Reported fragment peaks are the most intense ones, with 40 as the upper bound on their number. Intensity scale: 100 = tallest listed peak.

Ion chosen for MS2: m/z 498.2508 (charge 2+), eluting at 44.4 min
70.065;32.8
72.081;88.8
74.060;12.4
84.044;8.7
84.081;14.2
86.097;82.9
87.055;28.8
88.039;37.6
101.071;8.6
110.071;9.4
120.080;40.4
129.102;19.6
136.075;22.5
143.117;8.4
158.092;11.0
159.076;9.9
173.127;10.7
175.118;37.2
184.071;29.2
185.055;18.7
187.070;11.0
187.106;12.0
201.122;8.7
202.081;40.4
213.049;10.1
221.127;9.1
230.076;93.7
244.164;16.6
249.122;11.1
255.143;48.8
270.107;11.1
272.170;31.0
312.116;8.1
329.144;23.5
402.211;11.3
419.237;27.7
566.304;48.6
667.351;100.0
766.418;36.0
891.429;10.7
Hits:
1) NDVTFFPR	very high, 99%
Calculated monoisotopic mass: 994.4872 Da
Mass error: -0.2 ppm
Intensity explained: 73%
Bond coverage: 6 of 7
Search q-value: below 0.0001
Observed mass: 994.487 Da
Stretches of unproven order: N1-D2
Fragment assignments: [(70.065, "imm(P)"), (72.081, "imm(V)"), (74.060, "imm(T)"), (87.055, "a1+"), (88.039, "imm(D)"), (120.080, "imm(F)"), (158.092, "y1-NH3+"), (173.127, "VT-CO internal"), (175.118, "y1+"), (201.122, "VT internal"), (202.081, "a2+"), (213.049, "b2-NH3+"), (221.127, "TF-CO internal"), (230.076, "b2+"), (249.122, "TF internal"), (255.143, "y2-NH3+"), (272.170, "y2+"), (312.116, "b3-NH3+"), (329.144, "b3+"), (402.211, "y3-NH3+"), (419.237, "y3+"), (566.304, "y4+"), (667.351, "y5+"), (766.418, "y6+")]

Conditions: organism=Phaeodactylum tricornutum. Experimental condition: material: cells. Digestion protease: trypsin. MS instrument: Q Exactive Plus.